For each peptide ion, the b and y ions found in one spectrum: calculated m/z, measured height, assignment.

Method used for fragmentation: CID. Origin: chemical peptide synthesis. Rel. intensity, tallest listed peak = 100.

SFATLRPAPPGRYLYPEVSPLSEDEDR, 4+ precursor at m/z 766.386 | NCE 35
290.146 ... 1 [y2] | 419.188 ... 2 [y3] | 471.264 ... 8 [b9^2] | 472.258 ... 3 [b13^3]
480.717 ... 45 [y8^2] | 524.233 ... 24 [y9^2] | 534.215 ... 8 [y4] | 564.307 ... 2 [b15^3]
573.767 ... 3 [y10^2] | 639.672 ... 11 [b17^3] | 663.258 ... 14 [y5] | 672.695 ... 20 [b18^3]
676.378 ... 1 [b6] | 686.815 ... 9 [y12^2] | 701.706 ... 42 [b19^3] | 707.883 ... 2 [b13^2]
734.057 ... 6 [b20^3] | 740.359 ... 3 [y19^3] | 750.290 ... 35 [y6] | 796.389 ... 1 [y21^3]
800.762 ... 10 [b22^3] | 844.468 ... 6 [b8] | 845.957 ... 31 [b15^2] | 863.374 ... 10 [y7]
919.800 ... 4 [y24^3] | 925.133 ... 2 [b25^3] | 943.479 ... 19 [y25^3] | 959.005 ... 45 [b17^2]
960.427 ... 57 [y8] | 1008.539 ... 53 [b18^2] | 1047.459 ... 13 [y9] | 1052.055 ... 100 [b19^2]
1110.034 ... 1 [y19^2] | 1146.527 ... 2 [y10] | 1157.123 ... 5 [b21^2]

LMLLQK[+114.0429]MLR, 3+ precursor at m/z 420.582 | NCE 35
175.119 ... 5 [y1] | 245.132 ... 12 [b2] | 288.203 ... 15 [y2] | 331.194 ... 7 [y4^2]
358.216 ... 4 [b3] | 395.224 ... 7 [y5^2] | 451.766 ... 9 [y6^2] | 471.300 ... 2 [b4]
486.772 ... 2 [b7^2] | 508.308 ... 100 [y7^2] | 573.828 ... 16 [y8^2] | 599.359 ... 2 [b5]
661.381 ... 3 [y4] | 789.440 ... 2 [y5] | 841.496 ... 1 [b6]

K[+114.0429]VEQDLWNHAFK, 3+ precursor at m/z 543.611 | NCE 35
183.113 ... 2 [y3^2] | 294.181 ... 10 [y2] | 300.161 ... 41 [b4^2] | 308.664 ... 5 [y5^2]
342.214 ... 19 [b2] | 357.674 ... 100 [b5^2] | 365.218 ... 9 [y3] | 401.703 ... 23 [y6^2]
414.217 ... 20 [b6^2] | 458.245 ... 77 [y7^2] | 471.256 ... 11 [b3] | 502.277 ... 24 [y4]
507.256 ... 41 [b7^2] | 515.759 ... 28 [y8^2] | 564.278 ... 4 [b8^2] | 579.788 ... 12 [y9^2]
599.315 ... 11 [b4] | 616.320 ... 44 [y5] | 632.807 ... 14 [b9^2] | 644.309 ... 52 [y10^2]
668.326 ... 29 [b10^2] | 693.844 ... 22 [y11^2] | 714.342 ... 66 [b5] | 741.860 ... 18 [b11^2]
802.399 ... 48 [y6] | 827.426 ... 28 [b6] | 915.484 ... 5 [y7] | 1013.505 ... 3 [b7]
1030.510 ... 3 [y8] | 1127.548 ... 2 [b8]

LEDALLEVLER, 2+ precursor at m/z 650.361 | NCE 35
243.134 ... 13 [b2] | 304.162 ... 27 [y2] | 358.161 ... 11 [b3] | 379.724 ... 2 [y6^2]
417.246 ... 28 [y3] | 429.198 ... 17 [b4] | 436.266 ... 2 [y7^2] | 471.785 ... 4 [y8^2]
516.314 ... 45 [y4] | 529.298 ... 2 [y9^2] | 542.282 ... 37 [b5] | 593.819 ... 3 [y10^2]
645.357 ... 12 [y5] | 655.366 ... 4 [b6] | 758.441 ... 100 [y6] | 784.409 ... 20 [b7]
871.525 ... 35 [y7] | 883.477 ... 21 [b8] | 942.562 ... 13 [y8] | 996.561 ... 27 [b9]
1057.589 ... 50 [y9] | 1125.604 ... 10 [b10] | 1186.631 ... 2 [y10]

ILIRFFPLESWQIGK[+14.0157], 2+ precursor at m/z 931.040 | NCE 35
331.234 ... 20 [y3] | 340.259 ... 8 [b3] | 431.227 ... 2 [y7^2] | 459.293 ... 12 [y4]
496.361 ... 17 [b4] | 500.821 ... 2 [b8^2] | 536.295 ... 7 [y9^2] | 565.342 ... 7 [b9^2]
608.858 ... 7 [b10^2] | 643.429 ... 14 [b5] | 645.372 ... 19 [y5] | 683.364 ... 9 [y11^2]
701.898 ... 26 [b11^2] | 732.404 ... 94 [y6] | 761.414 ... 18 [y12^2] | 765.927 ... 4 [b12^2]
790.497 ... 91 [b6] | 817.956 ... 40 [y13^2] | 822.469 ... 14 [b13^2] | 850.980 ... 4 [b14^2]
861.446 ... 13 [y7] | 874.498 ... 30 [y14^2] | 887.550 ... 31 [b7] | 974.531 ... 6 [y8]
1000.634 ... 23 [b8] | 1071.583 ... 100 [y9] | 1129.677 ... 86 [b9] | 1216.709 ... 52 [b10]
1218.652 ... 33 [y10] | 1365.720 ... 31 [y11] | 1402.788 ... 49 [b11] | 1521.821 ... 2 [y12]
1530.847 ... 59 [b12] | 1643.931 ... 36 [b13] | 1700.952 ... 19 [b14]

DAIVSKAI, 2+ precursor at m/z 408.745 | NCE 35
132.102 ... 4 [y1] | 187.071 ... 15 [b2] | 203.139 ... 4 [y2] | 300.155 ... 46 [b3]
315.713 ... 25 [y6^2] | 331.234 ... 3 [y3] | 343.198 ... 1 [b7^2] | 399.224 ... 25 [b4]
418.266 ... 26 [y4] | 486.256 ... 3 [b5] | 517.334 ... 100 [y5] | 614.351 ... 5 [b6]
630.419 ... 24 [y6] | 685.388 ... 15 [b7]

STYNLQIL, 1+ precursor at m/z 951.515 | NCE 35
373.245 ... 3 [y3] | 466.193 ... 3 [b4] | 486.329 ... 1 [y4] | 579.277 ... 19 [b5]
600.372 ... 2 [y5] | 707.336 ... 29 [b6] | 763.435 ... 4 [y6] | 820.420 ... 100 [b7]

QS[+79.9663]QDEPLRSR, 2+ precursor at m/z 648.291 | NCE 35
262.151 ... 21 [y2] | 296.064 ... 1 [b2] | 314.698 ... 19 [y5^2] | 379.219 ... 100 [y6^2]
418.252 ... 12 [y3] | 424.123 ... 14 [b3] | 436.733 ... 23 [y7^2] | 500.762 ... 80 [y8^2]
517.719 ... 9 [b8^2] | 531.336 ... 1 [y4] | 539.150 ... 24 [b4] | 561.235 ... 14 [b9^2]
584.261 ... 24 [y9^2] | 628.389 ... 76 [y5] | 668.192 ... 13 [b5] | 757.432 ... 82 [y6]
765.245 ... 4 [b6] | 872.458 ... 6 [y7] | 878.329 ... 5 [b7] | 1034.430 ... 4 [b8]
1121.462 ... 7 [b9]

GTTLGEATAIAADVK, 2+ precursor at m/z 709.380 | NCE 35
246.181 ... 15 [y2] | 260.124 ... 2 [b3] | 361.208 ... 28 [y3] | 373.208 ... 10 [b4]
394.729 ... 4 [y8^2] | 430.230 ... 5 [b5] | 432.245 ... 42 [y4] | 503.282 ... 69 [y5]
523.280 ... 13 [y11^2] | 559.272 ... 13 [b6] | 579.822 ... 8 [y12^2] | 616.366 ... 65 [y6]
630.309 ... 45 [b7] | 680.870 ... 10 [y14^2] | 687.404 ... 51 [y7] | 731.357 ... 15 [b8]
788.451 ... 70 [y8] | 802.394 ... 25 [b9] | 859.488 ... 68 [y9] | 915.478 ... 34 [b10]
986.515 ... 32 [b11] | 988.531 ... 36 [y10] | 1045.552 ... 100 [y11] | 1057.552 ... 25 [b12]
1158.636 ... 10 [y12] | 1172.579 ... 14 [b13] | 1271.648 ... 14 [b14]

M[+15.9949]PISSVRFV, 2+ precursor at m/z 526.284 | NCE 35
245.095 ... 25 [b2] | 265.155 ... 6 [y2] | 358.180 ... 43 [b3] | 394.210 ... 8 [b7^2]
404.240 ... 3 [y7^2] | 421.256 ... 17 [y3] | 445.212 ... 9 [b4] | 452.766 ... 12 [y8^2]
467.744 ... 18 [b8^2] | 520.324 ... 17 [y4] | 607.356 ... 34 [y5] | 631.312 ... 2 [b6]
694.388 ... 100 [y6] | 787.413 ... 5 [b7] | 807.472 ... 40 [y7] | 904.525 ... 9 [y8]

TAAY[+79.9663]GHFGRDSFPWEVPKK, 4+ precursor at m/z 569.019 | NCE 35
173.092 ... 2 [b2] | 372.261 ... 3 [y3] | 373.206 ... 1 [y9^3] | 414.657 ... 1 [b7^2]
442.255 ... 4 [y7^2] | 443.168 ... 3 [b8^2] | 464.191 ... 2 [b12^3] | 471.329 ... 3 [y4]
496.542 ... 1 [b13^3] | 515.790 ... 1 [y8^2] | 531.612 ... 2 [y13^3] | 544.180 ... 3 [b5]
559.306 ... 4 [y9^2] | 596.306 ... 4 [y15^3] | 600.372 ... 5 [y5] | 601.582 ... 4 [b15^3]
622.248 ... 1 [b11^2] | 677.316 ... 7 [y16^3] | 695.782 ... 11 [b12^2] | 700.995 ... 100 [y17^3]
709.654 ... 2 [b18^3] | 723.380 ... 2 [y12^2] | 724.674 ... 12 [y18^3] | 744.309 ... 3 [b13^2]
786.451 ... 1 [y6] | 796.915 ... 2 [y13^2] | 828.308 ... 1 [b7] | 837.348 ... 2 [b14^2]
865.444 ... 2 [y14^2] | 883.504 ... 1 [y7] | 901.870 ... 4 [b15^2] | 951.404 ... 2 [b16^2]

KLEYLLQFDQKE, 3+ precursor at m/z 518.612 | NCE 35
148.060 ... 2 [y1] | 242.186 ... 10 [b2] | 260.124 ... 2 [y4^2] | 276.155 ... 12 [y2]
324.192 ... 4 [b5^2] | 333.658 ... 32 [y5^2] | 371.229 ... 14 [b3] | 380.734 ... 54 [b6^2]
397.688 ... 35 [y6^2] | 404.214 ... 14 [y3] | 444.763 ... 43 [b7^2] | 454.230 ... 15 [y7^2]
510.772 ... 3 [y8^2] | 534.292 ... 8 [b4] | 575.811 ... 5 [b9^2] | 592.303 ... 6 [y9^2]
639.840 ... 9 [b10^2] | 647.376 ... 80 [b5] | 656.825 ... 2 [y10^2] | 666.309 ... 100 [y5]
703.888 ... 66 [b11^2] | 713.367 ... 1 [y11^2] | 760.460 ... 57 [b6] | 794.368 ... 29 [y6]
888.519 ... 24 [b7] | 907.452 ... 4 [y7] | 1278.673 ... 1 [b10]

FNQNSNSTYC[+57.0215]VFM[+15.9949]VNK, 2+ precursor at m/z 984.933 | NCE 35
360.224 ... 11 [y3] | 390.177 ... 6 [b3] | 504.220 ... 9 [b4] | 507.260 ... 36 [y4]
591.252 ... 9 [b5] | 654.328 ... 91 [y5] | 689.810 ... 5 [y11^2] | 705.295 ... 11 [b6]
733.326 ... 1 [y12^2] | 753.396 ... 28 [y6] | 790.348 ... 1 [y13^2] | 792.327 ... 7 [b7]
854.377 ... 38 [y14^2] | 893.375 ... 8 [b8] | 911.398 ... 7 [y15^2] | 913.427 ... 100 [y7]
1056.438 ... 12 [b9] | 1076.490 ... 60 [y8] | 1177.538 ... 49 [y9] | 1216.469 ... 7 [b10]
1264.570 ... 62 [y10] | 1315.537 ... 21 [b11] | 1378.613 ... 37 [y11] | 1462.606 ... 15 [b12]
1465.645 ... 37 [y12] | 1579.688 ... 36 [y13] | 1609.641 ... 9 [b13] | 1708.709 ... 19 [b14]
1822.752 ... 9 [b15]